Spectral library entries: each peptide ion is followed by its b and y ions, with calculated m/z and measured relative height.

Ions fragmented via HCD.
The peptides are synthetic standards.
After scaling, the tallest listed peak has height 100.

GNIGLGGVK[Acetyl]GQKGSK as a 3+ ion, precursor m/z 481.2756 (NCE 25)
(172.0717, 19) b2
(285.1557, 4) b3
(291.1663, 1) y3
(342.1772, 2) b4
(387.7271, 2) y7++
(437.2613, 1) y8++
(455.2613, 1) b5
(465.7720, 5) y9++
(494.2827, 50) y10++
(550.8248, 22) y11++
(579.3355, 100) y12++
(604.3413, 4) y6
(635.8775, 24) y13++
(774.4468, 4) y7
(987.5582, 1) y10

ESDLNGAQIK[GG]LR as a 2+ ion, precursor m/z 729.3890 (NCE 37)
(175.1190, 39) y1
(217.0819, 5) b2
(288.2030, 24) y2
(332.1089, 36) b3
(445.1929, 3) b4
(530.3409, 39) y3
(643.4250, 36) y4
(771.4835, 46) y5
(842.5207, 34) y6
(899.5421, 100) y7
(1013.5851, 86) y8
(1126.6691, 11) y9
(1241.6960, 5) y10

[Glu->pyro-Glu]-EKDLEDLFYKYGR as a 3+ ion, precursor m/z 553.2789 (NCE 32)
(175.1190, 8) y1
(232.1404, 13) y2
(240.1343, 47) b2
(262.1530, 10) y4++
(343.6847, 24) y5++
(355.1612, 47) b3
(356.6610, 3) b6++
(395.2037, 82) y3
(417.2189, 29) y6++
(468.2453, 19) b4
(473.7609, 43) y7++
(523.2987, 79) y4
(531.2744, 32) y8++
(568.2689, 1) b9++
(595.7957, 54) y9++
(597.2878, 12) b5
(652.3377, 37) y10++
(686.3621, 100) y5
(709.8512, 66) y11++
(712.3148, 40) b6
(825.3989, 17) b7
(833.4304, 48) y6
(946.5145, 9) y7
(972.4673, 8) b8
(1061.5415, 13) y8
(1135.5306, 2) b9
(1190.5841, 8) y9

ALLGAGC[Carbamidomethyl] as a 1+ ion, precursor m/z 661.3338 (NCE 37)
(179.0485, 50) y1
(185.1284, 37) b2
(236.0699, 100) y2
(298.2125, 7) b3
(307.1071, 32) y3
(355.2340, 28) b4
(364.1285, 39) y4
(426.2711, 14) b5
(477.2126, 52) y5
(483.2926, 5) b6
(590.2966, 3) y6